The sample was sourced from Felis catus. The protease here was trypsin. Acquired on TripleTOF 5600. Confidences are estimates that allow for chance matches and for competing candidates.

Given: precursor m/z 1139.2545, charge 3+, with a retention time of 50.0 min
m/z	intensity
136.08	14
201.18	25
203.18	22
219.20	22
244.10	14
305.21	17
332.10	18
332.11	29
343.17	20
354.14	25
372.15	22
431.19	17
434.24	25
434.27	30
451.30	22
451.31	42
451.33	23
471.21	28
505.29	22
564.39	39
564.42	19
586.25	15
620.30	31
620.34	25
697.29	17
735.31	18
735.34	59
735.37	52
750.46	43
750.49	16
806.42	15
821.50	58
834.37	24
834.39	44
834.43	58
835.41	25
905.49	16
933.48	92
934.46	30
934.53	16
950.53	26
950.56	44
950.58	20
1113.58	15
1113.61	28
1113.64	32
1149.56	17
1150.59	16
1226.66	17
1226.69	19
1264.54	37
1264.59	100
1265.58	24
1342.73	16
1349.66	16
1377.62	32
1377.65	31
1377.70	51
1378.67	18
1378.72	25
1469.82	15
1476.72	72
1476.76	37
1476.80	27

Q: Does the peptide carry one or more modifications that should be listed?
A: Yes. Present: an iTRAQ 8-plex tag on the N-terminus and an iTRAQ 8-plex tag on K25.

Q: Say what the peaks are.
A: y(1)+ +K(+304.21) at 451.31, y(2)+ +L at 564.39, y(4)+ +GE at 750.46, y(5)+ +A at 821.50, y(6)+ +E at 950.56, y(7)+ +Y at 1113.61, y(8)+ +L at 1226.69, b(2)+ +(+304.21)-EA at 505.29, b(4)+ +DD at 735.34, b(5)+ +V at 834.43, b(6)+ +V at 933.48, b(8)+ +SE at 1149.56, b(9)+ +D at 1264.59, b(10)+ +L at 1377.65, b(11)+ +V at 1476.76, a(5)+ at 806.42, a(6)+ at 905.49, a(10)+ at 1349.66, internal VQQD at 471.21, Y immonium at 136.08, whole tag at 305.21

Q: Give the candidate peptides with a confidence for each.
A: (+304.21)-EADDVVSEDLVQQDVQDLYEAGELK(+304.21)
Reliability: confident, 99%
Alternative assignments: nothing close